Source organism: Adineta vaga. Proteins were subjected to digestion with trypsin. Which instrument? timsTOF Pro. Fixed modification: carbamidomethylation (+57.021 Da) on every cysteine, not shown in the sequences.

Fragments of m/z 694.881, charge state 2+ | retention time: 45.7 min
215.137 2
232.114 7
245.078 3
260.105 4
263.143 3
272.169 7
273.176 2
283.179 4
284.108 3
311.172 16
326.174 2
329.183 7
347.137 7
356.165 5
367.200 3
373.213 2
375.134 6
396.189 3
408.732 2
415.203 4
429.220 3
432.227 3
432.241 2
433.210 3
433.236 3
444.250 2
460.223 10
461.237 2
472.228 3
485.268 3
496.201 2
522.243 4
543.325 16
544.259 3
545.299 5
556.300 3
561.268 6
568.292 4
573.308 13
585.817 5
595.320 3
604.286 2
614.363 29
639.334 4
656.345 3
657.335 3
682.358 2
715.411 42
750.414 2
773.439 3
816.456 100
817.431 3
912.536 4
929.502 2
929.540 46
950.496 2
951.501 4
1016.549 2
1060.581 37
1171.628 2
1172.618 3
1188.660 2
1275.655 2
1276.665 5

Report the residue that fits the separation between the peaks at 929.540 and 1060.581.
Measured gap 131.041 versus residue mass 131.040: a match to methionine (M).

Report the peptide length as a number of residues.
13 residues.

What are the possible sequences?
{"ISQMITTASAIPR": "99%"}

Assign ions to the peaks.
IT internal at 215.137, QM internal at 260.105, y(2) at 272.169, b(3)-H2O at 311.172, b(3) at 329.183, SQM internal at 347.137, y(8)^2 at 408.732, a(4) at 432.227, b(4) at 460.223, y(5) at 543.325, b(5) at 573.308, y(11)-H2O^2 at 585.817, y(6) at 614.363, b(6)-H2O at 656.345, b(6)-NH3 at 657.335, y(7) at 715.411, y(8) at 816.456, y(9) at 929.540, y(10) at 1060.581, y(11)-NH3 at 1171.628, y(12) at 1275.655

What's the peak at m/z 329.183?
The ion b(3) accounts for m/z 329.183: the first 3 residues (ISQ), charge 1+.